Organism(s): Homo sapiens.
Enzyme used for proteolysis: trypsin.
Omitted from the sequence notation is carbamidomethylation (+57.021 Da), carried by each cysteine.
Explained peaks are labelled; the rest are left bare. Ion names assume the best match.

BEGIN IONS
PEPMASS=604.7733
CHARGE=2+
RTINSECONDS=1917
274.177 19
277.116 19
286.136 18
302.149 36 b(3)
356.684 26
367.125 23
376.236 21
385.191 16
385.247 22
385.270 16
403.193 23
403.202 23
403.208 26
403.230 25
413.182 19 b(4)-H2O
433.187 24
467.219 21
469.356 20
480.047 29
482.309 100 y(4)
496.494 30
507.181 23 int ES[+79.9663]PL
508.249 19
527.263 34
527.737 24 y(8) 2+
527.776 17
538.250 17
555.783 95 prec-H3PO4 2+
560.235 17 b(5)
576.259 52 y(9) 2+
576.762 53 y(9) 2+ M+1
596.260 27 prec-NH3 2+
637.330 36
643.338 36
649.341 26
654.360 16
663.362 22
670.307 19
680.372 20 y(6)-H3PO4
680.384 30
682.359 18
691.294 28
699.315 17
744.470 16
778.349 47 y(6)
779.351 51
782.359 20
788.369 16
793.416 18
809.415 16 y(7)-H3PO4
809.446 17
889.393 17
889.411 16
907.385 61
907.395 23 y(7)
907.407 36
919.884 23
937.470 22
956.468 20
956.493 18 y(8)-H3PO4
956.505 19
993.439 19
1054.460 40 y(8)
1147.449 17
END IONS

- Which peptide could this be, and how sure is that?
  {"GPFEES[+79.9663]PLPR": "near certain, 99%"}

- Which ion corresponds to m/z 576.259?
  The annotation at m/z 576.259 is y(9) 2+, which stands for the last 9 residues (PFEESPLPR), charge 2+.

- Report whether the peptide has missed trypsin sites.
  None present.